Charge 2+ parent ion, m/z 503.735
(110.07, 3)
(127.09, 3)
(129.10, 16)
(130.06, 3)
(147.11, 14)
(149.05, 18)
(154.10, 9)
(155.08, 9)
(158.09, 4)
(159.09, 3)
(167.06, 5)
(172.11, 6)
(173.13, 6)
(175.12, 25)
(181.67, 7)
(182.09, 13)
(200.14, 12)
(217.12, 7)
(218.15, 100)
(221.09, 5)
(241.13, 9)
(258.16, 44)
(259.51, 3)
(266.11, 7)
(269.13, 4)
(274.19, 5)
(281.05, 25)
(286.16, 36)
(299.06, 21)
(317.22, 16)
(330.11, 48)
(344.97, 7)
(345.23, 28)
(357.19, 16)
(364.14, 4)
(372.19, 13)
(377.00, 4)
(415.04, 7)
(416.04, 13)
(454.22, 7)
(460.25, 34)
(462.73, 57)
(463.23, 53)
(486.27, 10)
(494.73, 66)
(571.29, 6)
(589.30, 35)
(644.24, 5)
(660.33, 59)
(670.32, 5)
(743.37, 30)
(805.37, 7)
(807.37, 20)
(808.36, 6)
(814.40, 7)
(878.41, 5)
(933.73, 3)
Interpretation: QAM(ox)AEDAVR (very high)
Modifications: oxidation on M3 | Formula: C39H67N13O16S | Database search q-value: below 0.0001 | Protein match: Alanine racemase (alr, P9WQA9) | Location: 157-165 | Neutral mass: 1005.455 Da | Residues whose order the peaks leave open: none
Peak labels: y1-NH3 (158.09) | a2 (172.11) | y1 (175.12) | b2-H2O (182.09) | y2 (274.19) | b3-NH3 (330.11) | y3 (345.23) | y4 (460.25) | precursor-H2O 2+ (494.73) | y5-H2O (571.29) | y5 (589.30) | b6-H2O (644.24) | y6 (660.33) | y7-CH4SO (743.37) | y7 (807.37) | y8 (878.41)

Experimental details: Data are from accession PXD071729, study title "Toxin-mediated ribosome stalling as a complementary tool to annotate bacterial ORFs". Sample species: Mycobacterium tuberculosis H37Rv. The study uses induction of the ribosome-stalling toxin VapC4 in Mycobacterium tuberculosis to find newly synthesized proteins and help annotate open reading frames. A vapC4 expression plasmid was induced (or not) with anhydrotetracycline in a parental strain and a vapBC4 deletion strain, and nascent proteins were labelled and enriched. Protease used: trypsin. Analysis was carried out on Orbitrap Eclipse.